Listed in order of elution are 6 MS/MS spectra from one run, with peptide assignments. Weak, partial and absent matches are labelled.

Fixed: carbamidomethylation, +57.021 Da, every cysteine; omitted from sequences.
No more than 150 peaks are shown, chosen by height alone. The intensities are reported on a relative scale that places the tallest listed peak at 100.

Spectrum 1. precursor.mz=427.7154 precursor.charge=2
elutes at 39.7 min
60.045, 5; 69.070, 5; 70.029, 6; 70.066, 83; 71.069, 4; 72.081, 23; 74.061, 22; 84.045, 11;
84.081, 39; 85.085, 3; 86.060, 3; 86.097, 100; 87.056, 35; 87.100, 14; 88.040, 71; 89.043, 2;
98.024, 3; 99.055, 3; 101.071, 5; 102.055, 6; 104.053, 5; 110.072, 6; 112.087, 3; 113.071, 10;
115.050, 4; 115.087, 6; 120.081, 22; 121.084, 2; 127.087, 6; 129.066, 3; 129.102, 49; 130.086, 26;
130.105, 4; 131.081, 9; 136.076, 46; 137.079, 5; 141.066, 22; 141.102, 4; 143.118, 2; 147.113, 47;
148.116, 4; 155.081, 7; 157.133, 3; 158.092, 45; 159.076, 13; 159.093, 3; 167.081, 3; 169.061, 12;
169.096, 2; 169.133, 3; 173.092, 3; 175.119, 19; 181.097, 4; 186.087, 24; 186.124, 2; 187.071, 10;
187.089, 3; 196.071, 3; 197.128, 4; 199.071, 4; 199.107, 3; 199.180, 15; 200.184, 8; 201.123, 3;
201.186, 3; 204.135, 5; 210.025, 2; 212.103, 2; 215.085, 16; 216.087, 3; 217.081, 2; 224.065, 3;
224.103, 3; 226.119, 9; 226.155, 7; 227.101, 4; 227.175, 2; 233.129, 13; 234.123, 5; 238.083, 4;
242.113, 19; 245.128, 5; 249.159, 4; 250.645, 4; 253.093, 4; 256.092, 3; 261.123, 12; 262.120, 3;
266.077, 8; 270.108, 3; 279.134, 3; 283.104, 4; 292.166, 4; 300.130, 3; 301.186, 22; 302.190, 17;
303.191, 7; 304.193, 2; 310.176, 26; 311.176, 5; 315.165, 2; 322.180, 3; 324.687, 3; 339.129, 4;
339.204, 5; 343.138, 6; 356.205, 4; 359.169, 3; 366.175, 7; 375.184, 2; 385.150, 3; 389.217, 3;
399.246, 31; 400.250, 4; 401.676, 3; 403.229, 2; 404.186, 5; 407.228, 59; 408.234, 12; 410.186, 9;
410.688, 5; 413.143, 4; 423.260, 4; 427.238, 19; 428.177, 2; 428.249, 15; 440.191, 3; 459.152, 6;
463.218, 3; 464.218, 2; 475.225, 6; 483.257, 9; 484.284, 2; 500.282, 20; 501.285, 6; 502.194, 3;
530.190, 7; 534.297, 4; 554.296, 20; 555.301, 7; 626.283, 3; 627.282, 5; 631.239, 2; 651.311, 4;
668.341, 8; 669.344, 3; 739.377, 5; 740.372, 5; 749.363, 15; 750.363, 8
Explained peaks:
mz,ion
147.113,y1
310.176,y2
407.228,y3
554.296,y4
668.341,y5
739.377,y6
186.087,b2
300.130,b3
129.102,y1-H2O
130.086,y1-NH3
292.166,y2-H2O
389.217,y3-H2O
651.311,y5-NH3
169.061,b2-NH3
283.104,b3-NH3
87.056,a1
158.092,a2
359.169,NFP internal
70.066,imm(P)
84.081,imm(K-NH3)
120.081,imm(F)
136.076,imm(Y)
71.069,imm(P) isotope
85.085,imm(K-NH3) isotope
121.084,imm(F) isotope
130.105,y1-H2O isotope
137.079,imm(Y) isotope
148.116,y1 isotope
187.089,b2 isotope
311.176,y2 isotope
408.234,y3 isotope
555.301,y4 isotope
669.344,y5 isotope
First choice: NANFPYK picked at isotope +1
Certainty: 99%
PTMs: none; Calculated monoisotopic mass: 852.4130 Da; Explained intensity: 40%; Precursor neutral mass: 853.416 Da (M+1 peak)

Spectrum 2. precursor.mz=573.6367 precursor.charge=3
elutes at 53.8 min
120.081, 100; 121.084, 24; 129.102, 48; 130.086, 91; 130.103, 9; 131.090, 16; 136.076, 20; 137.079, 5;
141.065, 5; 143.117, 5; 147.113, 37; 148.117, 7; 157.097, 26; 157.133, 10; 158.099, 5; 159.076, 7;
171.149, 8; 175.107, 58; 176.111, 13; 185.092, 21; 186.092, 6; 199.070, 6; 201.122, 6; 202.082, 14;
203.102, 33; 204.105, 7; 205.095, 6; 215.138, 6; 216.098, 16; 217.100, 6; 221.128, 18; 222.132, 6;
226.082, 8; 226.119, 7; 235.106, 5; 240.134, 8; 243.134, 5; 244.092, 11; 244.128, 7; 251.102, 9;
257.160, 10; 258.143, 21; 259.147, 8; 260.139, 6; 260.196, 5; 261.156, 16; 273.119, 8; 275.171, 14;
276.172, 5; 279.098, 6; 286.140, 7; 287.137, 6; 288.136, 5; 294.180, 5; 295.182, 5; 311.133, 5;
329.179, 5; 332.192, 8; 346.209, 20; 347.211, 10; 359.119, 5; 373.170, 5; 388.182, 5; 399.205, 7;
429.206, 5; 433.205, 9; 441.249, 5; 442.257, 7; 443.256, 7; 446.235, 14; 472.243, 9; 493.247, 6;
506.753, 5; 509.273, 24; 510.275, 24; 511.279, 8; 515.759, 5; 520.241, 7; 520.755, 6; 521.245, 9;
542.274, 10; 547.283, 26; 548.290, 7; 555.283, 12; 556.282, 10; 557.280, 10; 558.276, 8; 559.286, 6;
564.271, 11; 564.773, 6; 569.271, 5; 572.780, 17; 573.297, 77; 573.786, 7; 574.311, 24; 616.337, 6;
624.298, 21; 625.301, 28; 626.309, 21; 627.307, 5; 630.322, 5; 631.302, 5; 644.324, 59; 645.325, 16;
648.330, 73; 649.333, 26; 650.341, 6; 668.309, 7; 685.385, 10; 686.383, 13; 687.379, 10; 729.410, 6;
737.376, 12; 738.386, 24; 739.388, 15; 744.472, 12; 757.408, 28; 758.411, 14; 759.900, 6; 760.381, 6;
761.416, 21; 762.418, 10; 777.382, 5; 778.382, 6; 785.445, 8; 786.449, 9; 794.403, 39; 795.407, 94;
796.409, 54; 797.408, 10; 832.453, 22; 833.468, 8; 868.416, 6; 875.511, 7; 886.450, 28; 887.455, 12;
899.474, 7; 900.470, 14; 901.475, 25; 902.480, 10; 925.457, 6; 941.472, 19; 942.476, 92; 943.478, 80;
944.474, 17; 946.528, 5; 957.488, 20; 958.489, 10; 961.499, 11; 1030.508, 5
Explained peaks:
mz,ion
147.113,y1
261.156,y2
332.192,y3
446.235,y4
547.283,y5
648.330,y6
761.416,y7
832.453,y8
961.499,y9
795.407,y15++
258.143,b2
373.170,b3
472.243,b4
644.324,b6
757.408,b7
886.450,b8
957.488,b9
129.102,y1-H2O
130.086,y1-NH3
244.128,y2-NH3
429.206,y4-NH3
630.322,y6-H2O
631.302,y6-NH3
240.134,b2-H2O
555.283,b5-H2O
729.410,a7
287.137,TNA internal
388.182,TTNA internal
131.090,y1-NH3 isotope
148.117,y1 isotope
259.147,b2 isotope
548.290,y5 isotope
556.282,b5-H2O isotope
645.325,b6 isotope
649.333,y6 isotope
650.341,y6 2nd isotope
758.411,b7 isotope
762.418,y7 isotope
887.455,b8 isotope
958.489,b9 isotope
First choice: KEDVTAIEAITTNANK picked at isotope +1
Certainty: 99%
PTMs: none; Calculated monoisotopic mass: 1716.8894 Da; Explained intensity: 35%; Precursor neutral mass: 1717.888 Da (M+1 peak)

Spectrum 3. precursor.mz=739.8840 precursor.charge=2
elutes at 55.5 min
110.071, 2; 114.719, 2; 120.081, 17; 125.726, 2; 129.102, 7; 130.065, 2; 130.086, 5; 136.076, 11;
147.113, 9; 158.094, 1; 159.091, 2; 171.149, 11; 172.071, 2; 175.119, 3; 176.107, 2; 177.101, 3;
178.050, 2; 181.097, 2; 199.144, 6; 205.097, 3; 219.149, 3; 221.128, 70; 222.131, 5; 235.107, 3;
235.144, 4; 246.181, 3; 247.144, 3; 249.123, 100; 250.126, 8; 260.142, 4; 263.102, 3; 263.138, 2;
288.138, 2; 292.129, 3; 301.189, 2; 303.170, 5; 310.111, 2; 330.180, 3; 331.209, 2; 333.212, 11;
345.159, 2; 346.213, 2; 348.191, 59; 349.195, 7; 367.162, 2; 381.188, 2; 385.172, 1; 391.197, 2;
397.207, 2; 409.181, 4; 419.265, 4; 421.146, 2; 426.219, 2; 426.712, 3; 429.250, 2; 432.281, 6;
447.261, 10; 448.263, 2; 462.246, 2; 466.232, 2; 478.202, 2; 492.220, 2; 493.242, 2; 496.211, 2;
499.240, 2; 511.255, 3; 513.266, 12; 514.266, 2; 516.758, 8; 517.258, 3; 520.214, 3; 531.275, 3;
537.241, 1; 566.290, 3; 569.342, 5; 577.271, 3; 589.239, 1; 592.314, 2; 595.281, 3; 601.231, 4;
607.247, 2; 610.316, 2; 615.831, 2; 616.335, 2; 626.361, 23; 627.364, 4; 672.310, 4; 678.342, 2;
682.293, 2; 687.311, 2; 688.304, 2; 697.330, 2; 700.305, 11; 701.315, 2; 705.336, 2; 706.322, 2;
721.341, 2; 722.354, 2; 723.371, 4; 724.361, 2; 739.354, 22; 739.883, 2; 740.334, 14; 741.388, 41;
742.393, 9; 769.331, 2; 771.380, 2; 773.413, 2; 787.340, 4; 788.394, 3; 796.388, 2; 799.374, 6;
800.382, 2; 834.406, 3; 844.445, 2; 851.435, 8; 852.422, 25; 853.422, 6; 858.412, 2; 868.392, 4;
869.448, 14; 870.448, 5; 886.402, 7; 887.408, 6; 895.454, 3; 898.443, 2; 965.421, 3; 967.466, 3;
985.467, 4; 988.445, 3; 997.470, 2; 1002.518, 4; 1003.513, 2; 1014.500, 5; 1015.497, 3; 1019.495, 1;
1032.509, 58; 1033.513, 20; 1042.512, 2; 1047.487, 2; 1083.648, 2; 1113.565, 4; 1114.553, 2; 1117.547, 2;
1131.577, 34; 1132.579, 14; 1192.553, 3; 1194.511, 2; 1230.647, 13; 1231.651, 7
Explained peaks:
mz,ion
147.113,y1
246.181,y2
333.212,y3
432.281,y4
569.342,y5
626.361,y6
869.448,y8
1032.509,y9
516.758,y9++
1131.577,y10
566.290,y10++
1230.647,y11
615.831,y11++
249.123,b2
348.191,b3
447.261,b4
1047.487,b9
129.102,y1-H2O
130.086,y1-NH3
723.371,y7-H2O
724.361,y7-NH3
851.435,y8-H2O
852.422,y8-NH3
426.219,y8-H2O++
426.712,y8-NH3++
1014.500,y9-H2O
1113.565,y10-H2O
1114.553,y10-NH3
330.180,b3-H2O
429.250,b4-H2O
592.314,b5-H2O
221.128,a2
419.265,a4
1019.495,a9
739.883,precursor++
171.149,VV-CO internal
199.144,VV internal
219.149,FV-CO internal
235.144,VY-CO internal
247.144,FV internal
263.138,VY internal
292.129,YQ internal
346.213,FVV internal
381.188,GHVS internal
391.197,VYQ internal
409.181,N(deam)GHV internal
110.071,imm(H)
120.081,imm(F)
136.076,imm(Y)
222.131,a2 isotope
250.126,b2 isotope
349.195,b3 isotope
448.263,b4 isotope
517.258,y9++ isotope
616.335,y11++ isotope
627.364,y6 isotope
853.422,y8-NH3 isotope
870.448,y8 isotope
1015.497,y9-H2O isotope
1033.513,y9 isotope
1132.579,y10 isotope
1231.651,y11 isotope
First choice: TFVVYQN(deam)GHVSVK
Certainty: 99%
PTMs: deamidation on N7; Calculated monoisotopic mass: 1477.7565 Da; Explained intensity: 68%; Precursor neutral mass: 1477.753 Da

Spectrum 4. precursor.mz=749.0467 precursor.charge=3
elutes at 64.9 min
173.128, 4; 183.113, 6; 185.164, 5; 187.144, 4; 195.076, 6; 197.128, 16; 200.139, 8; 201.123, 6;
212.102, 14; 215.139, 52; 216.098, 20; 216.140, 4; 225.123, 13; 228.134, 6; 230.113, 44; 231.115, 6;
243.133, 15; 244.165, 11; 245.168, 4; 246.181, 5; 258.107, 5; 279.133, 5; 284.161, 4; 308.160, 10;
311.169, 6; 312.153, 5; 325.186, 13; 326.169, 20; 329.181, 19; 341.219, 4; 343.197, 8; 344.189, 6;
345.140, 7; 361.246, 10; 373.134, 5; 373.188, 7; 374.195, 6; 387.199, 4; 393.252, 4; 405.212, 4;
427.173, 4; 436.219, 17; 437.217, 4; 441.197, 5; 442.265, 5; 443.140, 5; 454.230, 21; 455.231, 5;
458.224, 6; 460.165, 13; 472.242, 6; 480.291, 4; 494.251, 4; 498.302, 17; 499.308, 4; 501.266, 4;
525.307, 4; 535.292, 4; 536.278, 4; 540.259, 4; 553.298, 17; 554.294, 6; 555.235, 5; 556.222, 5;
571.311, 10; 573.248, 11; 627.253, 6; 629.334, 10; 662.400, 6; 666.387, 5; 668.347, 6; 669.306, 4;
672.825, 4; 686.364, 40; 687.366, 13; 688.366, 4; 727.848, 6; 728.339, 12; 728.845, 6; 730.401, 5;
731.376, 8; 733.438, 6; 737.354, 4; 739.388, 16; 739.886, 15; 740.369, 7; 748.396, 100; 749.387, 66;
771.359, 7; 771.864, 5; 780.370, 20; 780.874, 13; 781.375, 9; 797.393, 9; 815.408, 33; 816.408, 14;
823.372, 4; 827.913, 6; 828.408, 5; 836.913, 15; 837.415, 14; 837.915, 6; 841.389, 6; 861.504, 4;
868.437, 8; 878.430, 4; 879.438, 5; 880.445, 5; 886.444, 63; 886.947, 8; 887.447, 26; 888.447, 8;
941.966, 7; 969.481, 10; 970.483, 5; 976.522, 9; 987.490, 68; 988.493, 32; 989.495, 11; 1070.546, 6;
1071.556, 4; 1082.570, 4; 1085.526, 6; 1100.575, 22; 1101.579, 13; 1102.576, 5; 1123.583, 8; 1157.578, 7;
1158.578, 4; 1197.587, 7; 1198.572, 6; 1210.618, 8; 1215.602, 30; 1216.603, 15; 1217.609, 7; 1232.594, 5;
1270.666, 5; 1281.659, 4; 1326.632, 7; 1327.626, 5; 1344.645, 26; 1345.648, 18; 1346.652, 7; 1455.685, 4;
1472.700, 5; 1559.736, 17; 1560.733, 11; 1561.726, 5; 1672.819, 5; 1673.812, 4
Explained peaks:
mz,ion
361.246,y3
498.302,y4
686.364,y6
815.408,y7
886.444,y8
987.490,y9
494.251,y9++
1100.575,y10
1215.602,y11
1344.645,y12
672.825,y12++
1472.700,y13
1559.736,y14
780.370,y14++
1672.819,y15
836.913,y15++
243.133,b2
472.242,b4
571.311,b5
480.291,y4-H2O
797.393,y7-H2O
868.437,y8-H2O
969.481,y9-H2O
1082.570,y10-H2O
1197.587,y11-H2O
1198.572,y11-NH3
1326.632,y12-H2O
1455.685,y13-NH3
727.848,y13-H2O++
728.339,y13-NH3++
771.359,y14-H2O++
827.913,y15-H2O++
941.966,y17-NH3++
225.123,b2-H2O
326.169,b3-H2O
454.230,b4-H2O
553.298,b5-H2O
666.387,b6-H2O
215.139,a2
173.128,LS-CO internal
183.113,LS-H2O internal
200.139,QV-CO internal
201.123,LS internal
212.102,TQ-H2O internal
216.098,SQ internal
228.134,QV internal
230.113,TQ internal
258.107,QE internal
311.169,TQV-H2O internal
325.186,LTQ-H2O internal
329.181,TQV internal
341.219,QVL internal
343.197,LTQ internal
345.140,SQE internal
373.134,QED internal
427.173,GMHT internal
442.265,LTQV internal
458.224,LSQE internal
460.165,SQED internal
216.140,a2 isotope
231.115,TQ internal isotope
455.231,b4-H2O isotope
499.308,y4 isotope
687.366,y6 isotope
688.366,y6 2nd isotope
728.845,y13-NH3++ isotope
771.864,y14-H2O++ isotope
780.874,y14++ isotope
781.375,y14++ 2nd isotope
816.408,y7 isotope
828.408,y15-H2O++ isotope
837.415,y15++ isotope
837.915,y15++ 2nd isotope
887.447,y8 isotope
888.447,y8 2nd isotope
970.483,y9-H2O isotope
988.493,y9 isotope
989.495,y9 2nd isotope
1101.579,y10 isotope
1102.576,y10 2nd isotope
1216.603,y11 isotope
1217.609,y11 2nd isotope
1327.626,y12-H2O isotope
1345.648,y12 isotope
1346.652,y12 2nd isotope
1560.733,y14 isotope
1561.726,y14 2nd isotope
1673.812,y15 isotope
First choice: ELTQVLSQEDLTAEGMHTIK picked at isotope +2
Certainty: 99%
PTMs: none; Calculated monoisotopic mass: 2242.1151 Da; Explained intensity: 67%; Precursor neutral mass: 2244.118 Da (M+2 peak)

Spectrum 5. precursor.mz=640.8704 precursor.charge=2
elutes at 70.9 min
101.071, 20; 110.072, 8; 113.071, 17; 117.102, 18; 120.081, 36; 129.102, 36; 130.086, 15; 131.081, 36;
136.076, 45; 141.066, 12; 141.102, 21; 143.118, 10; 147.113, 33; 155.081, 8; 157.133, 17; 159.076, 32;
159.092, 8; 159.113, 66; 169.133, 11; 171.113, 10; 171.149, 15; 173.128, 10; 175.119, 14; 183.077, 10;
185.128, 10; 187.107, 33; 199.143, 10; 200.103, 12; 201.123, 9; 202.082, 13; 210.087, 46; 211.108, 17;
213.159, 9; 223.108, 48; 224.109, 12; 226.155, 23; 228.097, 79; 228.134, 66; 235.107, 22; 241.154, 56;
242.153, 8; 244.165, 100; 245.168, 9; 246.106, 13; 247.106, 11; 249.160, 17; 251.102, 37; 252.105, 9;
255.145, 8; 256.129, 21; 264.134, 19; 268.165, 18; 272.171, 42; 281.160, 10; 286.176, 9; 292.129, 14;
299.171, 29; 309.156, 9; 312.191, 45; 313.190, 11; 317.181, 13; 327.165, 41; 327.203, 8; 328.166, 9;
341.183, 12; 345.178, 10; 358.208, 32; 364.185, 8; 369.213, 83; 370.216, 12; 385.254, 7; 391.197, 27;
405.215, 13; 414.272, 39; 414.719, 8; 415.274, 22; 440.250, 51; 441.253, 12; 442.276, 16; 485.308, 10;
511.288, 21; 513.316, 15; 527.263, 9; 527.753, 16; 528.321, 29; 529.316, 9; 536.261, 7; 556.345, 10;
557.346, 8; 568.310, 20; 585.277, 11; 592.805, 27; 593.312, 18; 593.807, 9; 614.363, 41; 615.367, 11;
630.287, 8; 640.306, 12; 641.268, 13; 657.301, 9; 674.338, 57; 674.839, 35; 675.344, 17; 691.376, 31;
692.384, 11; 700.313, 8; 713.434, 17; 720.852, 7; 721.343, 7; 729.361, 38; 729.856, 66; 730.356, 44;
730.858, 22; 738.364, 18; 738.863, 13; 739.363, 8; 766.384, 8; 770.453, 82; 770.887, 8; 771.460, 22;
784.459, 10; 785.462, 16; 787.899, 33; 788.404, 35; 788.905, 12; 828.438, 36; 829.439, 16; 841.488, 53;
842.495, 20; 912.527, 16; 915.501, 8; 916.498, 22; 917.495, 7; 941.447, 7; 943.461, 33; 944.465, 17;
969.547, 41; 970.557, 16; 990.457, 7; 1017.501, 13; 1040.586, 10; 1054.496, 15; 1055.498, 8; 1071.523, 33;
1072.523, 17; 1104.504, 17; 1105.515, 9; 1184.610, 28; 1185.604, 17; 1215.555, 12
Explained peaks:
mz,ion
175.119,y1
272.171,y2
385.254,y3
442.276,y4
513.316,y5
614.363,y6
713.434,y7
770.453,y8
841.488,y9
912.527,y10
969.547,y11
1040.586,y12
241.154,b2
312.191,b3
369.213,b4
440.250,b5
511.288,b6
568.310,b7
255.145,y2-NH3
213.159,a2
200.103,AGA internal
228.134,VAG internal
268.165,GIP internal
299.171,VAGA internal
370.216,b4 isotope
441.253,b5 isotope
615.367,y6 isotope
771.460,y8 isotope
842.495,y9 isotope
970.557,y11 isotope
First choice: (fo)-LVAGAAGVTAGIPR
Certainty: 90%
PTMs: formylation on the N-terminus; Calculated monoisotopic mass: 1279.7248 Da; Explained intensity: 27%; Precursor neutral mass: 1279.726 Da

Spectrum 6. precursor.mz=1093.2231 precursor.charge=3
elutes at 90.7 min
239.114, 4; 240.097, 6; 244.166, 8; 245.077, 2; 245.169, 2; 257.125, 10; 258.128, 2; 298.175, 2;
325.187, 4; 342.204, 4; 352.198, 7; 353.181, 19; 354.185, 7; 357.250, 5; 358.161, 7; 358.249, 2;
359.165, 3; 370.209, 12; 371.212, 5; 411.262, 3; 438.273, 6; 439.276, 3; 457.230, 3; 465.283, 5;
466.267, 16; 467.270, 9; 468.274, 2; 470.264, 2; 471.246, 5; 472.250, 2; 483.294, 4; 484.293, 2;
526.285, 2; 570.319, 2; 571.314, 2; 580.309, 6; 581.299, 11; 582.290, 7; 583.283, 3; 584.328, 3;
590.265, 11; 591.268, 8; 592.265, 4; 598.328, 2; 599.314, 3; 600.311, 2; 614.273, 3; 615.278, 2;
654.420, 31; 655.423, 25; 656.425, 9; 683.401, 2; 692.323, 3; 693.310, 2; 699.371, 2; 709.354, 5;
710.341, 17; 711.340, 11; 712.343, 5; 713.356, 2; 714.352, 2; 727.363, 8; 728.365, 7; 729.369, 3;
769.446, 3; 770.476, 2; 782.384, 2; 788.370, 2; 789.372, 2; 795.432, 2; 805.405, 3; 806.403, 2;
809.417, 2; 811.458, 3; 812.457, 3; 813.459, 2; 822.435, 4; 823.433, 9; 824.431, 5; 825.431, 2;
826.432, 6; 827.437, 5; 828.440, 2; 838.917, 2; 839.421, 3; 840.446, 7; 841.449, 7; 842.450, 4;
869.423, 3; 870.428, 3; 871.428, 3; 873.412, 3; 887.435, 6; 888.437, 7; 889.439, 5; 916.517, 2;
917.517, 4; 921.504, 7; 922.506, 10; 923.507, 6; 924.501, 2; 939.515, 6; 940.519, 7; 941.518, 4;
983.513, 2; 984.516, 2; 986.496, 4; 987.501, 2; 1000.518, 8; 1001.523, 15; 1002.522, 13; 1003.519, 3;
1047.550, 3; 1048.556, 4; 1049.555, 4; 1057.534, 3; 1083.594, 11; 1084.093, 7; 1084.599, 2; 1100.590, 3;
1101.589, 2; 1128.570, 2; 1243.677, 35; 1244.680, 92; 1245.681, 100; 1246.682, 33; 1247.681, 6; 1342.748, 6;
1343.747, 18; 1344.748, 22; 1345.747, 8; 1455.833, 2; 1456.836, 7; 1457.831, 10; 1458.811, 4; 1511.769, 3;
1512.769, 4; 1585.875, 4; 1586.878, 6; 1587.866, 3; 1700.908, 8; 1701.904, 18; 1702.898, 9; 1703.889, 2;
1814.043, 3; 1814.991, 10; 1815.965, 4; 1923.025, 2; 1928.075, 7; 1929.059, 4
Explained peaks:
mz,ion
710.341,y6
873.412,y7
986.496,y8
1057.534,y9
1128.570,y10
711.340,y6 isotope
712.343,y6 2nd isotope
987.501,y8 isotope
First choice: VGFVGGLEGEYQVNNLLSLSAAAIYSQQGYK picked at isotope +2
Certainty: 55%
Not ruled out: another sequence or form - 45%
Precursor neutral mass: 3276.647 Da (M+2 peak)

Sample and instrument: The sample analysed here came from Segatella baroniae B14. Experimental condition: strain: B14; material: cells; medium: M2-B. Peptides were generated by digestion with trypsin. Recorded with HCD fragmentation (instrument: Q Exactive HF).